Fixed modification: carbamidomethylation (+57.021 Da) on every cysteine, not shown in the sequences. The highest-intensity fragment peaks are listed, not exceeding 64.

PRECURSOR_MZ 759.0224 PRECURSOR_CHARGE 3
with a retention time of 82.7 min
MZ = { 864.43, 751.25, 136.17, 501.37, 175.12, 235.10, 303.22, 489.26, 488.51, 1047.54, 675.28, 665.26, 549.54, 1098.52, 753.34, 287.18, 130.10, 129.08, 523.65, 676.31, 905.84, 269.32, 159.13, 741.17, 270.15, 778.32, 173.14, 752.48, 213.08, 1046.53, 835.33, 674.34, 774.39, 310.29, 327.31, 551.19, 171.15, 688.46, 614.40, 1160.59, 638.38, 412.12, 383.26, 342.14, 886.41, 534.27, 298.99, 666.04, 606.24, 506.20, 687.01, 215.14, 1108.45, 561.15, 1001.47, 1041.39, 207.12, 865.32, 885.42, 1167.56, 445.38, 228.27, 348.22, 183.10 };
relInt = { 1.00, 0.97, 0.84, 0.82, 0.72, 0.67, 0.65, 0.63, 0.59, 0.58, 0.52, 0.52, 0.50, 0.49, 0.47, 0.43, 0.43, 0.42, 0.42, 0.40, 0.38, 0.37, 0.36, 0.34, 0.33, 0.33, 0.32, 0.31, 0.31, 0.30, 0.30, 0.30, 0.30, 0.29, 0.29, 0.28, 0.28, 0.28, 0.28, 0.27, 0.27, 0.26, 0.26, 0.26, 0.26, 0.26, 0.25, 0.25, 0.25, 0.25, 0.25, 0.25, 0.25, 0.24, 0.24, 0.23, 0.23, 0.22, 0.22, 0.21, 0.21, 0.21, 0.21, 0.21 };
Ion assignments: 175.12 = y(1) +R; 303.22 = y(3) +GA; 489.26 = y(5) +AD; 751.25 = y(7) +FD; 864.43 = y(8) +L; 1001.47 = y(9) +H; 501.37 = y(9)^2; 1098.52 = y(10) +P; 606.24 = y(11)^2 +L; 741.17 = y(14)^2 +GPD; 412.12 = b(3)-H2O; 665.26 = b(5)-NH3; 778.32 = b(6)-NH3; 835.33 = b(7)-NH3; 287.18 = a(2); 753.34 = prec-H2O^3; 159.13 = imm(W); 865.32 = y(8) iso1
ID: QWDHDLGPDLPHLFDADGAR
Confidence: fairly high
Also possible: none
Chemical formula: C101H143N29O32
Calculated mass: 2274.0454 Da
Precursor error: -0.0 ppm
Bonds covered: 9 of 19
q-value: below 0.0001
Taxon: Mycolicibacterium smegmatis
Observed mass: 2274.045 Da

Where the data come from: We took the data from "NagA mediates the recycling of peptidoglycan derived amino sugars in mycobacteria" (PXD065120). Sample source (organism): Mycolicibacterium smegmatis. Experimental condition: material: whole cells; medium: Middlebrook 7H9; time: mid-exponential phase (OD600 0.8); genotype: nagA deletion mutant. Enzyme used for proteolysis: trypsin. Mass spectrometer used: Orbitrap Fusion. The fragment scans are low resolution (about ±0.5 m/z).